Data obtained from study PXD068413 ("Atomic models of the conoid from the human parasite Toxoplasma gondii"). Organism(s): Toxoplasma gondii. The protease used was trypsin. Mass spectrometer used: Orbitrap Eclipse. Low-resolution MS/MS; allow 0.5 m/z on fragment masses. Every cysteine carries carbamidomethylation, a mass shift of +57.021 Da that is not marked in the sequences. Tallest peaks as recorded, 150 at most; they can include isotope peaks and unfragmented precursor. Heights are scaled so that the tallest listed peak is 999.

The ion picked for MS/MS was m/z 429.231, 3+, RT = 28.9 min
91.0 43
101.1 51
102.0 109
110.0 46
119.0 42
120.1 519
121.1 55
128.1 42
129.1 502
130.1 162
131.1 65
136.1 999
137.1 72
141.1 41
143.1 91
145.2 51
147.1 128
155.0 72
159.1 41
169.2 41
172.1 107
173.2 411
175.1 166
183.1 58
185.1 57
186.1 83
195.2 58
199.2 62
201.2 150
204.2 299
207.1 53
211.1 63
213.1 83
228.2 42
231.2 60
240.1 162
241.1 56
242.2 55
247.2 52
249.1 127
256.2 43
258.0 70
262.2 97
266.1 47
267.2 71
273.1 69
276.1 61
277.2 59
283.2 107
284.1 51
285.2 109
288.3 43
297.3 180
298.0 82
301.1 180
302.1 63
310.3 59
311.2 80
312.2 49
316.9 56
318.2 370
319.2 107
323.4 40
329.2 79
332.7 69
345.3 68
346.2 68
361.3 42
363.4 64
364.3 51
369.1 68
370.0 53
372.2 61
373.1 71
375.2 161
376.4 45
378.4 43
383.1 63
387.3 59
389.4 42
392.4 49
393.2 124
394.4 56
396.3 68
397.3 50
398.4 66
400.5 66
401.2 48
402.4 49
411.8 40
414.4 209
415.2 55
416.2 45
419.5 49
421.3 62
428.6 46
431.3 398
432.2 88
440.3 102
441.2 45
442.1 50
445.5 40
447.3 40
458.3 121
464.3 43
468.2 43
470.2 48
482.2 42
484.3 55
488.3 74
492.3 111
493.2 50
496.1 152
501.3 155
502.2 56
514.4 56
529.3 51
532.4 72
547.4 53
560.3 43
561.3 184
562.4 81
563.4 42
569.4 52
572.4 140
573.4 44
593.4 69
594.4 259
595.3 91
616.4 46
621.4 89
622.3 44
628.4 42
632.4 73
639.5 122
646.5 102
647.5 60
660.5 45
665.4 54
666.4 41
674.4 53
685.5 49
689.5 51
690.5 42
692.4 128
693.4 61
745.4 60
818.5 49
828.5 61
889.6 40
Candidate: SLKEYAYLNGK
Match probability: 99%
Monoisotopic mass: 1284.6714 Da | Share of listed intensity explained: 34% | Bond coverage: 8 of 10 | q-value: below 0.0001 | From protein: Myosin-B/C (O00936) | Residues: 316-326 | Measured neutral mass: 1284.671 Da | Order not fixed by the main ion series: S1-L2, K3-E4
Annotated peaks:
136.1 → imm(Y)
129.1 → y1-H2O
173.2 → a2
431.3 → y4
318.2 → y3
204.2 → y2
594.4 → y5
561.3 → b10-H2O^2
301.1 → y3-NH3
201.2 → b2
692.4 → b6
147.1 → y1
458.3 → b4
440.3 → b4-H2O
595.3 → y5 13C
621.4 → b5
432.2 → y4 13C
298.0 → y5^2
828.5 → y7
693.4 → b6 13C
665.4 → y6
622.3 → b5 13C